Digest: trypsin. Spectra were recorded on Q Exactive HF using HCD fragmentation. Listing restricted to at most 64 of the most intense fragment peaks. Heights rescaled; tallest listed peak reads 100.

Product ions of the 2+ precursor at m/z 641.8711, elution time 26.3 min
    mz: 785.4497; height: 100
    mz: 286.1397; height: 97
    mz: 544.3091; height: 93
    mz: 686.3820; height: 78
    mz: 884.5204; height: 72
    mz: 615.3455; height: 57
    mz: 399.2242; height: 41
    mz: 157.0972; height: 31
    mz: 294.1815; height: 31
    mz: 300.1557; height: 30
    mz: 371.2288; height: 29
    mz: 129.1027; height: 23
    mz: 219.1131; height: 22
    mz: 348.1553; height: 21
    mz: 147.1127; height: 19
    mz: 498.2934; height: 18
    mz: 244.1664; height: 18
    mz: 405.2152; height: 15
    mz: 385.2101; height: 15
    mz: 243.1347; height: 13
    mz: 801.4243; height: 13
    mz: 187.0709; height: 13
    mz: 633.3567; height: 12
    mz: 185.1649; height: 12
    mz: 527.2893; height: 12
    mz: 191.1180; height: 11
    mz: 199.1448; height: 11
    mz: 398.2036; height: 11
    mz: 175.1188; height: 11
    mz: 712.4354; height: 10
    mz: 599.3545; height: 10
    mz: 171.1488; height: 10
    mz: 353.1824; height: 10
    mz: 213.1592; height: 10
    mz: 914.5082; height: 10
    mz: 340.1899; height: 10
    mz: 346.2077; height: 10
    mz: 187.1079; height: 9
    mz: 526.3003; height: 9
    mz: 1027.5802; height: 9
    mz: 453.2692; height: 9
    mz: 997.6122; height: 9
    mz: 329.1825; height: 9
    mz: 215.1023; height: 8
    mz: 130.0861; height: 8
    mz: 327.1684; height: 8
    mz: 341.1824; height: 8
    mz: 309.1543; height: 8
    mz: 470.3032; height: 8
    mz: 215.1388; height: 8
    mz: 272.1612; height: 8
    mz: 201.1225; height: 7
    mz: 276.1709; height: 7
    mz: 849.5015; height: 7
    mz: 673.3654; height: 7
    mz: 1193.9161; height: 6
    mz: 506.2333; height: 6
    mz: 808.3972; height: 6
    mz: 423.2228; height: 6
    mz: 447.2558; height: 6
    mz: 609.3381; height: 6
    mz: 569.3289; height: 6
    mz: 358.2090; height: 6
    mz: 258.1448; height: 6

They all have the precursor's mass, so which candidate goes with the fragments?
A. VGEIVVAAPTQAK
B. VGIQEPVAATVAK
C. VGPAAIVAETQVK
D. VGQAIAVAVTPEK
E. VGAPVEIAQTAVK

The answer is A, VGEIVVAAPTQAK.

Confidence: 99%
Fragment annotation: 129.1027 a2, 130.0861 y1-NH3, 147.1127 y1, 157.0972 b2, 171.1488 internal-VV-CO, 185.1649 internal-IV-CO, 187.0709 internal-GE, 199.1448 internal-VV, 201.1225 y2-NH3, 213.1592 internal-IV, 215.1388 internal-EI-CO, 243.1347 internal-EI, 258.1448 a3, 286.1397 b3, 300.1557 internal-GEI, 309.1543 internal-PTQ-H2O, 327.1684 internal-PTQ, 329.1825 y3-NH3, 341.1824 internal-AAPT, 346.2077 y3, 371.2288 a4, 398.2036 internal-APTQ, 399.2242 b4, 447.2558 y4, 498.2934 b5, 526.3003 y5-H2O, 544.3091 y5, 615.3455 y6, 633.3567 parent-NH3++, 686.3820 y7, 785.4497 y8, 884.5204 y9, 997.6122 y10